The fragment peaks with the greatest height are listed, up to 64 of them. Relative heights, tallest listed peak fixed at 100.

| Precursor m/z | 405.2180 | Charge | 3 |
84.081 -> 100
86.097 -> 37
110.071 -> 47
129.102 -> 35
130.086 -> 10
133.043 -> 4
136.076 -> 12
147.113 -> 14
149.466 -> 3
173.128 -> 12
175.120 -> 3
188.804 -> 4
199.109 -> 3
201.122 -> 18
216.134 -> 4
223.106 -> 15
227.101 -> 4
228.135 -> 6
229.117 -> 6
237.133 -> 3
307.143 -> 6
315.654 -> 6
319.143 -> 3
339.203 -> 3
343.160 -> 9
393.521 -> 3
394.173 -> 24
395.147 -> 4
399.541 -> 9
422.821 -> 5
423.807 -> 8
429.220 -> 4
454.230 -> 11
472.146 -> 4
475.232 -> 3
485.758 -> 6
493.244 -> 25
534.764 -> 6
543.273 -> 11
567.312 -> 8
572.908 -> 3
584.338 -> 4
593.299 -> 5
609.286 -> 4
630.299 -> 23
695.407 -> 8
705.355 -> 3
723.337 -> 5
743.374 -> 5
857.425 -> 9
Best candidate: KDLNIHVSC(cam)K, probability 0.99
Mods: carbamidomethylation on C9
Formula: C51H88N16O16S
Precursor error: +3.0 ppm
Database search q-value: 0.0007
Precursor neutral mass: 1212.632 Da
Peak annotations: 84.081 is immonium K-NH3 | 86.097 is immonium L/I | 110.071 is immonium H | 129.102 is y1-H2O | 130.086 is y1-NH3 | 133.043 is immonium C(cam) | 147.113 is y1 | 201.122 is int(DL-CO) | 216.134 is a2 | 227.101 is b2-NH3 | 228.135 is int(LN) | 229.117 is int(DL) | 237.133 is int(HV) | 307.143 is y2 | 315.654 is y5^2+ | 339.203 is b3-H2O | 343.160 is int(DLN) | 394.173 is y3 | 399.541 is parent-NH3^3+ | 429.220 is y7^2+ | 454.230 is b4-NH3 | 475.232 is y4-H2O | 485.758 is y8^2+ | 493.244 is y4 | 534.764 is y9-NH3^2+ | 543.273 is y9^2+ | 567.312 is b5-NH3 | 584.338 is b5 | 630.299 is y5 | 743.374 is y6 | 857.425 is y7

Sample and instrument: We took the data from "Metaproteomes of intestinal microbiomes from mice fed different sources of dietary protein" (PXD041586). Conditions of this sample: strain: C57BL/6J; material: feces; treatment: 20% casein protein diet. Proteolytic enzyme: trypsin. Run on Q Exactive HF, fragmented with HCD.